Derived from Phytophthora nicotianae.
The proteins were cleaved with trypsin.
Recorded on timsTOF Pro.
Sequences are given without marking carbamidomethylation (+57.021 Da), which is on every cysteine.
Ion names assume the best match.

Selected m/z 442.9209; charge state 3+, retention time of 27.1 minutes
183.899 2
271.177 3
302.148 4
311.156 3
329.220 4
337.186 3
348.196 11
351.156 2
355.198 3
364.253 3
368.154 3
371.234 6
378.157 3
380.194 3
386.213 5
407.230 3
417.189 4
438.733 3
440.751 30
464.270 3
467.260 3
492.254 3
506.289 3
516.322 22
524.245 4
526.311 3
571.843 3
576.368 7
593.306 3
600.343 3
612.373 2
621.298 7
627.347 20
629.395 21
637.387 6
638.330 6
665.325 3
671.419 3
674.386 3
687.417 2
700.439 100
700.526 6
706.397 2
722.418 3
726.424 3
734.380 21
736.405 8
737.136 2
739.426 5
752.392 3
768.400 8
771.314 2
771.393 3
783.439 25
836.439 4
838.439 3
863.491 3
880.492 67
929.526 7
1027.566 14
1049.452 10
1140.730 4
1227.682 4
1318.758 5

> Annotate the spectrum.
* 627.347 = y5
* 726.424 = y6
* 783.439 = y7
* 880.492 = y8
* 440.751 = y8(2+)
* 1027.566 = y9
* 1227.682 = y11
* 371.234 = y3-H2O
* 355.198 = y6-NH3(2+)
* 526.311 = b5-H2O
* 348.196 = internal SLF
* 380.194 = internal HEL

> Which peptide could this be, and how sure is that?
VSLFPGVTHELK [near certain]

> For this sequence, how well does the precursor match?
+4.9 ppm, based on a calculated m/z of 442.9187.

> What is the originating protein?
Peptidase M28 domain-containing protein (L917_07567, W2LAI8), residues 825 to 836; the same sequence is also encoded elsewhere (other genes: 4).

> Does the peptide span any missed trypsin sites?
None were missed.